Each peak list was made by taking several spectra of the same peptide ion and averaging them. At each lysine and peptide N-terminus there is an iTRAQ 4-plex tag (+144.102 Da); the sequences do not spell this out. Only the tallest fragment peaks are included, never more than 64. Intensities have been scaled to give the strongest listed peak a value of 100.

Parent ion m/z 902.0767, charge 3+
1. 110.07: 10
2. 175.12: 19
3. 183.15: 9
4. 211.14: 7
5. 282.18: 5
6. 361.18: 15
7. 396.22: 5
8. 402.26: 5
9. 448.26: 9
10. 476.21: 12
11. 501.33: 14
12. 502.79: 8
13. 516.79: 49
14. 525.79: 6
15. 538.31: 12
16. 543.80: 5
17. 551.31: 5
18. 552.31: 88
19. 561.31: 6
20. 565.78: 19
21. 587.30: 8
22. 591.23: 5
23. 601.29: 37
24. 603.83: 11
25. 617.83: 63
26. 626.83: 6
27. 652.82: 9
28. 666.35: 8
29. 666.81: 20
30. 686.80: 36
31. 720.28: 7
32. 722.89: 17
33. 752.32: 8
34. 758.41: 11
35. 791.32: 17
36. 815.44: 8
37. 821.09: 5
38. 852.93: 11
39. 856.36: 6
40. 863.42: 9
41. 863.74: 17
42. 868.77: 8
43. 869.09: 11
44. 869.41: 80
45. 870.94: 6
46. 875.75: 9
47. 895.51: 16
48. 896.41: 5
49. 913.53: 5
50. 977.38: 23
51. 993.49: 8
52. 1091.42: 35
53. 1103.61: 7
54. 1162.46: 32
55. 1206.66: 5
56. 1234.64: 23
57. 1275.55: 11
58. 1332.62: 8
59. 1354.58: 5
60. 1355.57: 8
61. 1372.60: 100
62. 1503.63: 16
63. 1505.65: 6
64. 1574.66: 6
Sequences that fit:
1. TRVPS(ph)LDHAMPLANGEAEDDADR [95%]
Molecular formula: C105[13C]3H175N33[15N]O43PS; Calculated mass: 2703.2082 Da; Bonds covered: 16 of 22; Protein: Ankyrin repeat domain-containing protein 10 (Ankrd10, Q99LW0); Position in protein: 228-250; Organism: Mus musculus; Order not fixed by the main ion series: T1-R2, P4-D7, G15-E16, A21-D22
Identified fragments: 110.07 [Imm-H], 175.12 [y1], 183.15 [internal PL-CO], 211.14 [internal PL], 282.18 [internal PLA], 361.18 [y3], 396.22 [internal PLAN], 402.26 [b2], 448.26 [b7-H3PO4++], 476.21 [y4], 501.33 [b3], 516.79 [b8-H3PO4++], 552.31 [b9-H3PO4++], 565.78 [b8++], 591.23 [y5], 601.29 [b9++], 617.83 [b10-H3PO4++], 666.35 [b11-H3PO4++], 666.81 [b10++], 686.80 [y13++], 720.28 [y6], 722.89 [b12-H3PO4++], 752.32 [y14++], 758.41 [b13-H3PO4++], 791.32 [y7], 815.44 [b14-H3PO4++], 856.36 [y16++], 869.41 [precursor-H3PO4+++], 895.51 [b7-H3PO4], 896.41 [precursor-NH3+++], 977.38 [y9], 993.49 [b7], 1091.42 [y10], 1103.61 [b9-H3PO4], 1162.46 [y11], 1234.64 [b10-H3PO4], 1275.55 [y12], 1332.62 [b10], 1354.58 [y13-H2O], 1355.57 [y13-NH3], 1372.60 [y13], 1503.63 [y14], 1574.66 [y15]

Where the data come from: The sample derives from Mus musculus. Fragmentation was done with HCD.